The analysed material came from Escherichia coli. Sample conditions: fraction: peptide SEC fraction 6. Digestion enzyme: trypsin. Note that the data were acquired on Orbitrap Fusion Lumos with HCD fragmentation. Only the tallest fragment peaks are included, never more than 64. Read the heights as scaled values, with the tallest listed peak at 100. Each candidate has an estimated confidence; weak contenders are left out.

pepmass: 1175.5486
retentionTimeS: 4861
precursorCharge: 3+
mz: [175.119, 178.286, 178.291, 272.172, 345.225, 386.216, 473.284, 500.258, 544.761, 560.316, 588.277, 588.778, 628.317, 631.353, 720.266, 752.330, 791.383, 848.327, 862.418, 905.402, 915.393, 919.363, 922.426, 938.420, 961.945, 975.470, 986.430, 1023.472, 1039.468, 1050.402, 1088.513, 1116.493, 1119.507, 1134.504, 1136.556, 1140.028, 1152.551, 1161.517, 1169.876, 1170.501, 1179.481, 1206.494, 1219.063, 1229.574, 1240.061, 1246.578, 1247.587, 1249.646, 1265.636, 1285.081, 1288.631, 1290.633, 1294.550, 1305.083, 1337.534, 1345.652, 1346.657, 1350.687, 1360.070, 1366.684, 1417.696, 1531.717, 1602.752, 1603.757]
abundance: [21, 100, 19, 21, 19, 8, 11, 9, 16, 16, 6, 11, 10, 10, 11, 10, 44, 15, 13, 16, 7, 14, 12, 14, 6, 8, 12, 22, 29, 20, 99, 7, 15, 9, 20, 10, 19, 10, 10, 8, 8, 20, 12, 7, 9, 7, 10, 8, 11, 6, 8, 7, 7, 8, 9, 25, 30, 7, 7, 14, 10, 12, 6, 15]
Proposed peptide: FMSDASIYAFLSM(+15.99)EQAIADAGLSPEAYQNNPR with an M+1 precursor
Est. probability: 85%
Also possible: none close
Modified residues: oxidation on M13
Share of listed intensity explained: 40%
Cleavages seen: 17 of 31
Protein: 3-oxoacyl-[acyl-carrier-protein] synthase 1 (fabB, P0A953)
Location: 67-98
Taxon: Escherichia coli
Matched peaks: 1088.51 [y9]; 791.38 [y6]; 1346.66 [y12+i]; 1345.65 [y12]; 175.12 [y1]; 272.17 [y2]; 544.76 [y9²⁺]; 1603.76 [y15+i]; 862.42 [y7]; 1531.72 [y14]; 986.43 [b9]; 588.78 [y10²⁺+i]; 1247.59 [b11+i]; 628.32 [y5]; 752.33 [b7]; 500.26 [y4]; 1288.63 [y11]; 386.22 [y3]; 1246.58 [b11]; 915.39 [b8]; 588.28 [y10²⁺]; 1602.75 [y15]